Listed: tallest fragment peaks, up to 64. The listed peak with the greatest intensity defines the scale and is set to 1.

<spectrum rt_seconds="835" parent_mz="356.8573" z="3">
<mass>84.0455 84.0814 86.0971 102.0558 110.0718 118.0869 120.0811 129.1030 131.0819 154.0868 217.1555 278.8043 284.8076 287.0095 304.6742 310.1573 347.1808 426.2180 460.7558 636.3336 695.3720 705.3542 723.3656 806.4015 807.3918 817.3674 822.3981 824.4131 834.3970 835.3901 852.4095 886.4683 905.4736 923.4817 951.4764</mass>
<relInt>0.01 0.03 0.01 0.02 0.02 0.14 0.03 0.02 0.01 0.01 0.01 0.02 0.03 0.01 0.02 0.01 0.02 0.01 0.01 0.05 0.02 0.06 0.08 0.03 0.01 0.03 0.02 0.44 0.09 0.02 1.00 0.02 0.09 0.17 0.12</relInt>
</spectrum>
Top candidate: RERGHSEVV, probability 99%
Formula: C43H73N17O15
Calculated mass: 1067.5472 Da
Intensity explained: 84%
Source protein: E3 ubiquitin-protein ligase HECTD1 (HECTD1, Q9ULT8)
Location: 468-476
Order taken from the database: R1-H5
Fragment assignments: 84.0455: E-H2O immonium | 102.0558: E immonium | 110.0718: H immonium | 118.0869: y1 | 217.1555: y2 | 310.1573: b5-NH3++ | 636.3336: b5 | 695.3720: a6 | 705.3542: b6-H2O | 723.3656: b6 | 824.4131: a7 | 834.3970: b7-H2O | 835.3901: b7-NH3 | 852.4095: b7 | 923.4817: a8 | 951.4764: b8

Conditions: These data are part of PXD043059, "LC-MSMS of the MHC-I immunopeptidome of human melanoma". Material from Homo sapiens was analysed. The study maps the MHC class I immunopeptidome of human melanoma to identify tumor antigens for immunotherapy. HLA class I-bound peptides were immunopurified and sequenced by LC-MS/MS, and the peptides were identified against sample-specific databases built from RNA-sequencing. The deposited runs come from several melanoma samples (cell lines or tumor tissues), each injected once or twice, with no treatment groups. Recorded for this sample: extract: MHC class I immunoprecipitated peptides. Digestion enzyme: none used. The peptides were measured on orbitrap.